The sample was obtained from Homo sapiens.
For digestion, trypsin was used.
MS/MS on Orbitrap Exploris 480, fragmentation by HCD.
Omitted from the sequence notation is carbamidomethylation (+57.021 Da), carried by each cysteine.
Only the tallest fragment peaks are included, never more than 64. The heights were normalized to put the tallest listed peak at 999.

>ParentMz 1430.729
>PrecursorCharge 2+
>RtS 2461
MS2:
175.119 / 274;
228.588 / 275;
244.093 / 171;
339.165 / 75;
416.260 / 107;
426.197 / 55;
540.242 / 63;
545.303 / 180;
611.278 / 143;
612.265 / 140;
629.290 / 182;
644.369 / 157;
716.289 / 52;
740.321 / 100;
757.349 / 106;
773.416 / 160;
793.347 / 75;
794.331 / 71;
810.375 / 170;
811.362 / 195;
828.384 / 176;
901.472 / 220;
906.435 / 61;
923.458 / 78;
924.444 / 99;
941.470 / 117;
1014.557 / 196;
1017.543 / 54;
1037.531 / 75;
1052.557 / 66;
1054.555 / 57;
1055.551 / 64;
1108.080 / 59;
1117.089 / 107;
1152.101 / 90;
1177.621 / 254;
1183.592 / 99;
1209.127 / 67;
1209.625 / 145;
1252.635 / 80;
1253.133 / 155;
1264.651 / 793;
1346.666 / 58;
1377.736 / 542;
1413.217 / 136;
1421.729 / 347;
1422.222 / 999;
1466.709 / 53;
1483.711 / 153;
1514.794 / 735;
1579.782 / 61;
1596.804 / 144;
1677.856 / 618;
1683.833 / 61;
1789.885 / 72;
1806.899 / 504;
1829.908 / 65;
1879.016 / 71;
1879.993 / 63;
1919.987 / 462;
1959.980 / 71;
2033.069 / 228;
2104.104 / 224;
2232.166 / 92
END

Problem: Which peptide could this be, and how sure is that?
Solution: ENISNAQALLEYHLSYLQEVEQLR, 0.99

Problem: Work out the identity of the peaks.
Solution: parent-17^2+ at 1422.222, y(10) at 1264.651, y(12) at 1514.794, y(13) at 1677.856, y(11) at 1377.736, y(14) at 1806.899, y(15) at 1919.987, parent-18^2+ at 1421.729, y(1) at 175.119, y(9) at 1177.621, y(16) at 2033.069, y(17) at 2104.104, y(7) at 901.472, y(8) at 1014.557, b(8)-17 at 811.362, b(6) at 629.290, y(4) at 545.303, b(8) at 828.384, b(2) at 244.093, b(8)-18 at 810.375, y(6) at 773.416, y(5) at 644.369, y(21)^2+ isotope at 1253.133, b(13) at 1483.711, y(20)^2+ isotope at 1209.625, b(14) at 1596.804, b(6)-18 at 611.278, b(6)-17 at 612.265, b(9) at 941.470, y(3) at 416.260, b(7) at 757.349, b(7)-17 at 740.321, b(11) at 1183.592, b(9)-17 at 924.444, y(18) at 2232.166, y(19)^2+ at 1152.101, y(21)^2+ at 1252.635, b(9)-18 at 923.458, b(10)-17 at 1037.531, b(3)-18 at 339.165, y(14)-17 at 1789.885, b(17) at 1959.980, y(20)^2+ at 1209.127, y(17)^2+ at 1052.557, b(10) isotope at 1055.551, b(5)-18 at 540.242, b(15) at 1683.833, b(14)-17 at 1579.782, y(18)-17^2+ at 1108.080, b(12) at 1346.666, b(10) at 1054.555, b(4)-18 at 426.197

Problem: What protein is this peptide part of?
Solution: RNA-binding protein FXR2 (FXR2, P51116), residues 352 to 375.

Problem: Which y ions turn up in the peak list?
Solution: y1, y3, y4, y5, y6, y7, y8, y9, y10, y11, y12, y13, y14, y15, y16, y17, y18, y19, y20 and y21.

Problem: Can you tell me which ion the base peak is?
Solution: m/z 1422.222 is assigned as parent-17^2+, that is, the whole peptide after loss of ammonia.